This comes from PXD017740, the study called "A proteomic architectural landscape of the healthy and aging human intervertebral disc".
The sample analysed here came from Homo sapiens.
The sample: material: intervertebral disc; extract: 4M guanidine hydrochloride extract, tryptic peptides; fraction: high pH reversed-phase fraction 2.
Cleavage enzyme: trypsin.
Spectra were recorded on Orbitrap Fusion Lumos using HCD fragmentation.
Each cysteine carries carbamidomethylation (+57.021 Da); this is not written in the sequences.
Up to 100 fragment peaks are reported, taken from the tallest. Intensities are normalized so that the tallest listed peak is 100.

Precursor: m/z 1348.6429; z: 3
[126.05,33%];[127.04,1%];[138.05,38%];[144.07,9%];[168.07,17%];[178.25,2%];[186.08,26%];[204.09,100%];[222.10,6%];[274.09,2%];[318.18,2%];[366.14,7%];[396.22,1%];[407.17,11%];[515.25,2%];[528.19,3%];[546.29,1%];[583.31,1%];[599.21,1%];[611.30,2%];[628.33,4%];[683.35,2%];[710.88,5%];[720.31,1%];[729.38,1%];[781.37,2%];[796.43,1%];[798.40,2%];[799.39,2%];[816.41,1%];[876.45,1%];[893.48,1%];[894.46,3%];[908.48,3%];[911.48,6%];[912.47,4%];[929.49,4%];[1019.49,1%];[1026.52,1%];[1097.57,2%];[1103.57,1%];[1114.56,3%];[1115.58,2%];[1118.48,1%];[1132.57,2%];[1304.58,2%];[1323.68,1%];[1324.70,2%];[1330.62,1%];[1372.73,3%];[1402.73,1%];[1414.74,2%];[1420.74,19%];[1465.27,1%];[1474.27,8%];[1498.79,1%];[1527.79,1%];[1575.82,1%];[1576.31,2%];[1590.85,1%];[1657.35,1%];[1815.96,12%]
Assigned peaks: 204.09 = ox HexNAc; 138.05 = ox HexNAc fragment; 186.08 = ox HexNAc-H2O; 1420.74 = y13; 168.07 = ox HexNAc-2H2O; 1815.96 = y17; 144.07 = ox HexNAc fragment; 1474.27 = Y1 2+; 366.14 = ox HexHexNAc; 911.48 = b9-H2O; 710.88 = y13 2+; 628.33 = b6; 912.47 = b9-NH3; 929.49 = b9; 1372.73 = Y0 2+; 908.48 = y17 2+; 528.19 = ox Hex2HexNAc; 1576.31 = Y2 2+ M+1; 611.30 = b6-NH3; 318.18 = y3; 515.25 = b5; 798.40 = b8-H2O; 1324.70 = b13; 683.35 = y6; 799.39 = b8-NH3; 816.41 = b8; 729.38 = b7; 396.22 = IPQG internal; 546.29 = y5; 1590.85 = y15; 1026.52 = y9; 796.43 = y7; 1575.82 = Y2 2+; 1402.73 = y13-H2O; 1323.68 = y12
Candidate: IADTN[+1298.4760]ITSIPQGLPPSLTELHLDGNK selected as M+1 (fairly confident, 90%)
Modified residues: an N-glycan of composition HexNAc4Hex3 on N5
Formula: C170H280N36O76
Theoretical neutral mass: 4041.9152 Da
Share of listed intensity explained: 77%
Bond coverage: 13 of 25
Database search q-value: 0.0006
Taxon: Homo sapiens
Observed mass: 4042.907 Da (M+1 peak)
Order not fixed by the main ion series: I1-N5, P10-Q11, G12-L13, P15-L17, T18-E19, L22-D23, G24-K26